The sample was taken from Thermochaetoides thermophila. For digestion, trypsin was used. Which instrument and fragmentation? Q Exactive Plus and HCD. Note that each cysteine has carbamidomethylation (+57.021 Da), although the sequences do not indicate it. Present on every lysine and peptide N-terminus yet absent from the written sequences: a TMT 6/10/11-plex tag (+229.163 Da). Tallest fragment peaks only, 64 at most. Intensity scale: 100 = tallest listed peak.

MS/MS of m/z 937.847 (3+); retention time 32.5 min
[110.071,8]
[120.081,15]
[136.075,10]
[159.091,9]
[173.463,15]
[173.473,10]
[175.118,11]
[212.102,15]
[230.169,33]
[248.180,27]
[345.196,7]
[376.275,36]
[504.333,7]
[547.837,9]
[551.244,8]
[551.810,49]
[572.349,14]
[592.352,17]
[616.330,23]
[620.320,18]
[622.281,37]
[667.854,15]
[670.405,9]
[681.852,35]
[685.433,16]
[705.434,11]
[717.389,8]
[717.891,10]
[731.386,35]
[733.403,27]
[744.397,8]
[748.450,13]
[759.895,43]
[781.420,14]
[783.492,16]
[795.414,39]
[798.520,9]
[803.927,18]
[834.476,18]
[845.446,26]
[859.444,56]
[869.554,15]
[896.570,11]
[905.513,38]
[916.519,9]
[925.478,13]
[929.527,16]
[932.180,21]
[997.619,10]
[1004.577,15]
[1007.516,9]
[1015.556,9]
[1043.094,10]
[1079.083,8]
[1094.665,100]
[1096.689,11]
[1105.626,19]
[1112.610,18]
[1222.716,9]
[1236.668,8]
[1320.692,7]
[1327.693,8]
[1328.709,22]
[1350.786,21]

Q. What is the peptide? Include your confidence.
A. DGEKVDEMVGAQPQALLGLLNR
Conf.: 0.99
Also possible: n/a

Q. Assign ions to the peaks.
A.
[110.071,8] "unknown"
[120.081,15] "unknown"
[136.075,10] "unknown"
[159.091,9] "unknown"
[173.463,15] "unknown"
[173.473,10] "unknown"
[175.118,11] "y1"
[212.102,15] "unknown"
[230.169,33] "tag ion"
[248.180,27] "unknown"
[345.196,7] "b1"
[376.275,36] "unknown"
[504.333,7] "unknown"
[547.837,9] "y10(2+)"
[551.244,8] "unknown"
[551.810,49] "b6(2+)"
[572.349,14] "y5"
[592.352,17] "unknown"
[616.330,23] "b7(2+)"
[620.320,18] "unknown"
[622.281,37] "unknown"
[667.854,15] "unknown"
[670.405,9] "unknown"
[681.852,35] "b8(2+)"
[685.433,16] "y6"
[705.434,11] "unknown"
[717.389,8] "unknown"
[717.891,10] "unknown"
[731.386,35] "b9(2+)"
[733.403,27] "unknown"
[744.397,8] "unknown"
[748.450,13] "unknown"
[759.895,43] "b10(2+)"
[781.420,14] "unknown"
[783.492,16] "unknown"
[795.414,39] "b11(2+)"
[798.520,9] "y7"
[803.927,18] "unknown"
[834.476,18] "unknown"
[845.446,26] "unknown"
[859.444,56] "b12(2+)"
[869.554,15] "y8"
[896.570,11] "unknown"
[905.513,38] "unknown"
[916.519,9] "unknown"
[925.478,13] "unknown"
[929.527,16] "unknown"
[932.180,21] "prec-17(3+)"
[997.619,10] "y9"
[1004.577,15] "unknown"
[1007.516,9] "b15(2+)"
[1015.556,9] "unknown"
[1043.094,10] "unknown"
[1079.083,8] "unknown"
[1094.665,100] "y10"
[1096.689,11] "unknown"
[1105.626,19] "unknown"
[1112.610,18] "unknown"
[1222.716,9] "y11"
[1236.668,8] "unknown"
[1320.692,7] "unknown"
[1327.693,8] "unknown"
[1328.709,22] "unknown"
[1350.786,21] "y13"

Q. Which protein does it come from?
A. Thioredoxin (CTHT_0037020, G0S7P1, Chaetomium thermophilum), residues 84 to 105.

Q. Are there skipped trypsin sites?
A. Yes; the enzyme missed 1, after K4.

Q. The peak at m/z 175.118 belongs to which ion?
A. The signal at m/z 175.118 is annotated y1: the last residue (R), charge 1+.